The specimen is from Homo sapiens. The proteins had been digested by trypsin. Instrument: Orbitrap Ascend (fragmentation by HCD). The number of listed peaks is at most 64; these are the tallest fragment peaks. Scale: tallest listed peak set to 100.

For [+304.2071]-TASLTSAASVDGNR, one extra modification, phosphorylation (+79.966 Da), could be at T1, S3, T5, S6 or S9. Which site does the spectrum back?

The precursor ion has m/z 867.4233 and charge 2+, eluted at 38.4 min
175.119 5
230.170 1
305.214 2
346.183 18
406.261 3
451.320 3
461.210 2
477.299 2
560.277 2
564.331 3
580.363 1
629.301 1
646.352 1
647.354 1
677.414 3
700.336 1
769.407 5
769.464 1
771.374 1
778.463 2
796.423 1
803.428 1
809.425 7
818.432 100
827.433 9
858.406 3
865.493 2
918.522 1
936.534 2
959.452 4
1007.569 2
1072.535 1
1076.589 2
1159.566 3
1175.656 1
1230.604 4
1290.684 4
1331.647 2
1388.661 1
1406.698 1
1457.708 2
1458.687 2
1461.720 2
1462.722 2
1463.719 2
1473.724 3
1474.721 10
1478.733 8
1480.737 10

S9 is the modified position, so the peptide reads [+304.2071]-TASLTSAAS[+79.9663]VDGNR. What is seen for b6 at 865.493, b7 at 936.534 and b8 at 1007.569 fits S9 and does not fit S6. The modification must be on S9, not on T5, to fit b5 at 778.463, b6 at 865.493 and b7 at 936.534. The ion evidence from b3 at 564.331, b4 at 677.414 and b5 at 778.463 matches a modified S9 and not a modification on S3.

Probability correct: 99%
Fragment annotation:
175.119 y1
305.214 cleaved tag
346.183 y3
406.261 b1
461.210 y4
477.299 b2
560.277 y5
564.331 b3
629.301 y6-H3PO4
677.414 b4
700.336 y7-H3PO4
771.374 y8-H3PO4
778.463 b5
818.432 parent-H3PO4^2
865.493 b6
918.522 b7-H2O
936.534 b7
959.452 y10-H3PO4
1007.569 b8
1072.535 y11-H3PO4
1076.589 b9-H3PO4
1159.566 y12-H3PO4
1175.656 b10-H3PO4
1230.604 y13-H3PO4
1290.684 b11-H3PO4
1388.661 b11